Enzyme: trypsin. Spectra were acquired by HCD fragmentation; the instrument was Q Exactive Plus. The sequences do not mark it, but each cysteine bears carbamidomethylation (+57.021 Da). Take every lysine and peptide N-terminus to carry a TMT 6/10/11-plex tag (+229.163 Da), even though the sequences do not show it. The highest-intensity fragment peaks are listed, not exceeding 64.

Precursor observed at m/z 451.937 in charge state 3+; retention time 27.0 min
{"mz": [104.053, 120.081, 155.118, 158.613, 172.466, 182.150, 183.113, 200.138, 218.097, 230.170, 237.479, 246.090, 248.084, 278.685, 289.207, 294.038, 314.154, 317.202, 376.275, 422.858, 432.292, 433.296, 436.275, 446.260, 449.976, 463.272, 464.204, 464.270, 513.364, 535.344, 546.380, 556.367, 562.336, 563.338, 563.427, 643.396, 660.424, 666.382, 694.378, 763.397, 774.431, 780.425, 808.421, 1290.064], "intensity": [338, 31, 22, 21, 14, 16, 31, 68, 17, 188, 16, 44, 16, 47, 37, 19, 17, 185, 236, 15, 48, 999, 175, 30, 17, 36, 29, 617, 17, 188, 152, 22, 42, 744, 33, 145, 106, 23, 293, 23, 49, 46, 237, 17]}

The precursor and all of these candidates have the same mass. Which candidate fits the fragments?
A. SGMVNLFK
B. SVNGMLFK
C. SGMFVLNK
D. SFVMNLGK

Candidate D. b and y ions matched: 2 for A, 2 for B, 2 for C and 9 for D.

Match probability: 0.99
Peaks accounted for: y1 at 376.28; y2 at 433.30; y3 at 546.38; y4 at 660.42; b1 at 317.20; b2 at 464.27; b3 at 563.34; b4 at 694.38; b5 at 808.42; y4-NH3 at 643.40; y5-NH3 at 774.43; a1 at 289.21; a2 at 436.28; a3 at 535.34; a4 at 666.38; a5 at 780.43; p-NH3+++ at 446.26; int(MN-CO) at 218.10; int(MN) at 246.09; immonium M at 104.05; immonium F at 120.08; cleaved tag at 230.17